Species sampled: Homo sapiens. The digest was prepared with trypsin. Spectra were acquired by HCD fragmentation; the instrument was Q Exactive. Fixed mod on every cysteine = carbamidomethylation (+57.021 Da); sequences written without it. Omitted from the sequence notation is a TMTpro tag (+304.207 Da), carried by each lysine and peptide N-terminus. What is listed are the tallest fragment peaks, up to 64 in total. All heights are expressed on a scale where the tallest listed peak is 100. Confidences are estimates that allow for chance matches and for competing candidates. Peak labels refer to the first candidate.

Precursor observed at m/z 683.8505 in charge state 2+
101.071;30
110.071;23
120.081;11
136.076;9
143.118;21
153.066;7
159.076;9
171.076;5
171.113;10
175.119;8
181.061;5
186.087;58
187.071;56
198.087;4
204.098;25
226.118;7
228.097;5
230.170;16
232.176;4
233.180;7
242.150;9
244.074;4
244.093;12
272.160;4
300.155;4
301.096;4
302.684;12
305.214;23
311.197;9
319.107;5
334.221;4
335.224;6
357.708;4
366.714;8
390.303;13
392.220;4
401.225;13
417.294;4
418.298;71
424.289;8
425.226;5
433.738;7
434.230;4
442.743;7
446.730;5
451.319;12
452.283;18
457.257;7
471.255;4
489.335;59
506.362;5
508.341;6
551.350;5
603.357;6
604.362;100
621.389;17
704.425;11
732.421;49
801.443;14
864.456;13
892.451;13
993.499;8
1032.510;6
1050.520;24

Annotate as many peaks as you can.
101.07 is immonium Q, 143.12 is internal GL-28, 159.08 is internal TG, 171.11 is internal GL, 186.09 is y2-18, 187.07 is y2-17, 204.10 is y2, 242.15 is internal LQ, 244.09 is internal DQ, 272.16 is internal TGL, 300.16 is y3-17, 301.10 is internal CTG-18, 305.21 is intact tag, 319.11 is internal CTG, 390.30 is a1, 418.30 is b1, 489.34 is b2, 604.36 is b3, 704.43 is a4, 732.42 is b4, 864.46 is a5, 892.45 is b5, 993.50 is b6, 1032.51 is b7-18, 1050.52 is b7

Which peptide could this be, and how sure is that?
LADQCTGLQG
Posterior probability: 0.99
Also possible: nothing close

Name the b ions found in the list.
b1, b2, b3, b4, b5, b6 and b7.

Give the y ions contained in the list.
y2.

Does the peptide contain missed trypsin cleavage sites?
Missed cleavages: none.